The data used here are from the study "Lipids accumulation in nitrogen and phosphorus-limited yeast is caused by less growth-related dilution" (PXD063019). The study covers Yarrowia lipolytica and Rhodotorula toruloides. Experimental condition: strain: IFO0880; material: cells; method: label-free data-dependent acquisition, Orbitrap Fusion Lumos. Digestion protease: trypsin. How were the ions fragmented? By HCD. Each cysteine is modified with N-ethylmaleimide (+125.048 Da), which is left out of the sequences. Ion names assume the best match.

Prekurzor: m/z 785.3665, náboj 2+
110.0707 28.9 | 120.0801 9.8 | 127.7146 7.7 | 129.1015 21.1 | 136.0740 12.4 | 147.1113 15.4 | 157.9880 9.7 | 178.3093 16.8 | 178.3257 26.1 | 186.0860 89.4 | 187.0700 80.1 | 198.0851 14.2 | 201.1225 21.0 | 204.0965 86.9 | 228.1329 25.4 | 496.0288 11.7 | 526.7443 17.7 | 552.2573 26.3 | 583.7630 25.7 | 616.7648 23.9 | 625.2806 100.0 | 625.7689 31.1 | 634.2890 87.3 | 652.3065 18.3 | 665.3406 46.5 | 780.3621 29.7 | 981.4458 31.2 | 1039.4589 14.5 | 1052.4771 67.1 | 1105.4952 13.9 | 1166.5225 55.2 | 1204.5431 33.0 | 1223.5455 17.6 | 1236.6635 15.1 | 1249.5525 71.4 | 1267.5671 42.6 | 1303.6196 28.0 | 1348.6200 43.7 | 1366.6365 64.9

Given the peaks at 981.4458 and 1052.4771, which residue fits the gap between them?
The residue matching the gap of 71.0313 is alanine (A), residue mass 71.0371.

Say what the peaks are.
  204.10 y(2) +QG
  552.26 b(4)
  665.34 b(5) +I
  780.36 b(6) +D
  981.45 b(8) +SN
  1052.48 b(9) +A
  526.74 b(9)²⁺
  1166.52 b(10) +N
  583.76 b(10)²⁺
  1267.57 b(11) +T
  634.29 b(11)²⁺
  1366.64 b(12) +V
  186.09 y(2)-H2O
  187.07 y(2)-NH3
  1249.55 b(11)-H2O
  625.28 b(11)-H2O²⁺
  625.77 b(11)-NH3²⁺
  1348.62 b(12)-H2O
  201.12 a(2)
  228.13 VQ internal
  110.07 imm. H

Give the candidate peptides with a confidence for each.
LDWHIDSNANTVQG
Conf.: 99%

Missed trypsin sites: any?
No missed sites.